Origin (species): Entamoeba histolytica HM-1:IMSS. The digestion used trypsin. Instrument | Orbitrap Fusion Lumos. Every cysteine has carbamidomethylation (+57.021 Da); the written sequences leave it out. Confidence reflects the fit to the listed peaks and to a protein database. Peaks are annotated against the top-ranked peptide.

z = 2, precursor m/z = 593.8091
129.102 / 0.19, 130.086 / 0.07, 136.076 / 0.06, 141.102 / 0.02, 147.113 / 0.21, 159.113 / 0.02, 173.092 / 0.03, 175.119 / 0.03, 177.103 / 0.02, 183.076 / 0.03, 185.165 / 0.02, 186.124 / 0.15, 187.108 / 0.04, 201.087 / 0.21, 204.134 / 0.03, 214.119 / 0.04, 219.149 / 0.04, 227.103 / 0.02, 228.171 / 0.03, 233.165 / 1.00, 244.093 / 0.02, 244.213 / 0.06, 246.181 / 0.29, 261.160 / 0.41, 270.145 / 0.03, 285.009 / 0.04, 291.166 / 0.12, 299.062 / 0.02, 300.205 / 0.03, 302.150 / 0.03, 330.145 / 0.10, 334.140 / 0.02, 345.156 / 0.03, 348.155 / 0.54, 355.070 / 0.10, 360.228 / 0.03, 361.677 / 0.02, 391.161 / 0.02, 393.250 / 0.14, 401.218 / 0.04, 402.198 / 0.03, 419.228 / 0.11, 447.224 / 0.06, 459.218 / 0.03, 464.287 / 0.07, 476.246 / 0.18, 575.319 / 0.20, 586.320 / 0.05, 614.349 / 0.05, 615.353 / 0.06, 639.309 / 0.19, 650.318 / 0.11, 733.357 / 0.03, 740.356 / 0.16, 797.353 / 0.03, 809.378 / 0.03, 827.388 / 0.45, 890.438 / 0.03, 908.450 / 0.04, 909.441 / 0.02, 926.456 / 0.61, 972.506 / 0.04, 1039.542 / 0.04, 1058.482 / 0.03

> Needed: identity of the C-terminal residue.
The residue is lysine (K).

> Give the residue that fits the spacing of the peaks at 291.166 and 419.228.
With a residue mass of 128.059, glutamine (Q) matches the gap of 128.062.

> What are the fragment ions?
y1 +K: 147.113
y2 +G: 204.134
y3 +S: 291.166
y4 +Q: 419.228
y5 +G: 476.246
y6 +Y: 639.309
y7 +T: 740.356
y8 +S: 827.388
y9 +V: 926.456
y10 +I: 1039.542
b2 +FI: 261.160
b3 +V: 360.228
y1-H2O: 129.102
y1-NH3: 130.086
y2-H2O: 186.124
y2-NH3: 187.108
y4-H2O: 401.218
y4-NH3: 402.198
y5-NH3: 459.218
y7-H2O^2+: 361.677
y8-H2O: 809.378
y9-H2O: 908.450
a2: 233.165
Y immonium: 136.076

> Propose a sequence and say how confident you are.
FIVSTYGQSGK (almost certain)